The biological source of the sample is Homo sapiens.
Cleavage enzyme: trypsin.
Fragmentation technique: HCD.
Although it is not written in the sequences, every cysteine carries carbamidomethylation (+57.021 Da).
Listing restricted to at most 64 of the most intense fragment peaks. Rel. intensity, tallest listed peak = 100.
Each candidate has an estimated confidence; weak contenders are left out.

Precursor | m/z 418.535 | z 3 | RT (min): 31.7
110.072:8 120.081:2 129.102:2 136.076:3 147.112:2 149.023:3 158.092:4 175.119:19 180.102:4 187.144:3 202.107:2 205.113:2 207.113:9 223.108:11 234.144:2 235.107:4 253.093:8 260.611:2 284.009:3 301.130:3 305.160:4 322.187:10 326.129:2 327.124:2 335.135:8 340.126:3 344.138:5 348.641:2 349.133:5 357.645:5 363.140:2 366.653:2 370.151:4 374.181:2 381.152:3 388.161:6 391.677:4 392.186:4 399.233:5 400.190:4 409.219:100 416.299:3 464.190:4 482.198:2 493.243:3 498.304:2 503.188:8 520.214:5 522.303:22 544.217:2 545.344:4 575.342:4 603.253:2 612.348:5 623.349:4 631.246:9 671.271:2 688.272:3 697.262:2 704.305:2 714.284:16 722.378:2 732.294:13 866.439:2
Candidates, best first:
1. SYHN[Deamidated]QTISFR | 95%
Calculated monoisotopic mass: 1252.5837 Da | Matched intensity: 72% | Cleavages seen: 7 of 9 | Residues the ladder does not order: S1-H3
Ion assignments:
mz,ion
110.072,imm. H
120.081,imm. F
136.076,imm. Y
158.092,y_1-NH3
175.119,y_1
205.113,y_3^2
207.113,int(SF-CO)
223.108,a_2
235.107,int(SF)
253.093,int(HN[Deamidated])
301.130,int(YH)
305.160,y_2-NH3
322.187,y_2
357.645,b_6-H2O^2
366.653,b_6^2
370.151,b_3-H2O
381.152,int(HN[Deamidated]Q)
388.161,b_3
409.219,y_3
482.198,int(HN[Deamidated]QT)
493.243,y_8-H2O^2
503.188,b_4
522.303,y_4
544.217,int(YHN[Deamidated]Q)
603.253,a_5
623.349,y_5
631.246,b_5
714.284,b_6-H2O
732.294,b_6
866.439,y_7